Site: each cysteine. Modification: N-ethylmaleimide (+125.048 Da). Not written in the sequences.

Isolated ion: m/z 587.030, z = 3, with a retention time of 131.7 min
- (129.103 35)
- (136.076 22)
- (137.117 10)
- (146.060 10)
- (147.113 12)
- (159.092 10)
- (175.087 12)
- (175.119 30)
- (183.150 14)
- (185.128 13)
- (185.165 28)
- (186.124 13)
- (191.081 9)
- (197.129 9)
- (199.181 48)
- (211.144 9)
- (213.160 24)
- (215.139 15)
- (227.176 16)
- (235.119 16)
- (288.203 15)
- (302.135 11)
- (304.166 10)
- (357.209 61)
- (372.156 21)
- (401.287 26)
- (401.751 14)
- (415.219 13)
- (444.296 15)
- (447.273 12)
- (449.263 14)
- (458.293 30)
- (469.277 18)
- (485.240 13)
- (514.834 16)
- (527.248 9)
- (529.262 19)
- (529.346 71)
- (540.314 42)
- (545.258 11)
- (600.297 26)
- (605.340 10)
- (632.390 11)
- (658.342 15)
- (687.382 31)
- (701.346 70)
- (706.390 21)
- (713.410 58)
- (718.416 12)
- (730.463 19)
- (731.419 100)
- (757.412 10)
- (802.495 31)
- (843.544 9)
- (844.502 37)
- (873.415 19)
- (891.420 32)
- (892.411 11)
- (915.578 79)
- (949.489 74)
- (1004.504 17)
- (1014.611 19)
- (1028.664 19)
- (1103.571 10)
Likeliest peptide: GKPHLVLGLLW[Oxidation]QIIR
Posterior probability: 0.90
Modified residues: oxidation on W11
Cleavages seen: 10 of 14
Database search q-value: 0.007
Assignments: 731.42 = y5, 915.58 = b9, 529.35 = y4, 844.50 = y6, 802.50 = b8, 175.12 = y1, 458.29 = b9^2+, 401.29 = y3, 1014.61 = y8, 1028.66 = b10, 514.83 = b10^2+, 288.20 = y2, 401.75 = b8^2+, 186.12 = b2, 447.27 = internal PHLV, 632.39 = b6, 159.09 = immonium W

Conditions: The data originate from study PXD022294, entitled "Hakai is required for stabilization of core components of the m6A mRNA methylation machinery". Sample: Drosophila melanogaster. Conditions of this sample: strain: S2R+; material: cells; silac mix: Hakai knockdown (heavy) vs lacZ control knockdown (light), forward. Digestion was done with trypsin. Mass spectrometer: Q Exactive Plus. Fragmentation method: HCD.